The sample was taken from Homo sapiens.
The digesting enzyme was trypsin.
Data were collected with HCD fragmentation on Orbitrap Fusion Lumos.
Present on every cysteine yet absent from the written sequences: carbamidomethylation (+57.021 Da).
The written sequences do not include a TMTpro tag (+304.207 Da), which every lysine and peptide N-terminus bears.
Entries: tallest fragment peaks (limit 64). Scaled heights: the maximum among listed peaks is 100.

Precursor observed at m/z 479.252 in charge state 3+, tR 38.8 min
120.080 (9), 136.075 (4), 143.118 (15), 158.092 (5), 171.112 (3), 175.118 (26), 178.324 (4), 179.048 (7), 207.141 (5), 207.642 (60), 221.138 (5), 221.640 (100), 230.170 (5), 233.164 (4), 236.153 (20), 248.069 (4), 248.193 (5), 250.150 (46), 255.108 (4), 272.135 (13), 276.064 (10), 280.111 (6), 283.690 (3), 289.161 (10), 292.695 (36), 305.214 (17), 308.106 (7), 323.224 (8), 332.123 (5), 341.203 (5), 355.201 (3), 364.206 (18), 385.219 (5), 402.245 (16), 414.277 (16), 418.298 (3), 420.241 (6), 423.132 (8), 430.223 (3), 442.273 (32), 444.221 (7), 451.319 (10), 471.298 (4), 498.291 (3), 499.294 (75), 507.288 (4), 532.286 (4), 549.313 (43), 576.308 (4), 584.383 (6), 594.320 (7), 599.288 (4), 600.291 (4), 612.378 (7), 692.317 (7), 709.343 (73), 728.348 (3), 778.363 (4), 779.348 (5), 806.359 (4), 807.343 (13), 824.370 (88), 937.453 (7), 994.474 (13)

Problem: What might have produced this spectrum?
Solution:
  HGIN[+0.9840]CFINR | 0.99

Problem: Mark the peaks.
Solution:
120.080,imm. F
143.118,internal GI-CO
158.092,y1-NH3
171.112,internal GI
175.118,y1
221.640,b1^2
248.069,internal N[+0.9840]C-CO
250.150,b2^2
272.135,y2-NH3
276.064,internal N[+0.9840]C
280.111,internal CF-CO
289.161,y2
305.214,intact tag
308.106,internal CF
355.201,b4-H2O^2
364.206,b4^2
385.219,y3-NH3
402.245,y3
414.277,a1
423.132,internal N[+0.9840]CF
442.273,b1
444.221,b5^2
471.298,a2
499.294,b2
532.286,y4-NH3
549.313,y4
584.383,a3
612.378,b3
692.317,y5-NH3
709.343,y5
807.343,y6-NH3
824.370,y6
937.453,y7
994.474,y8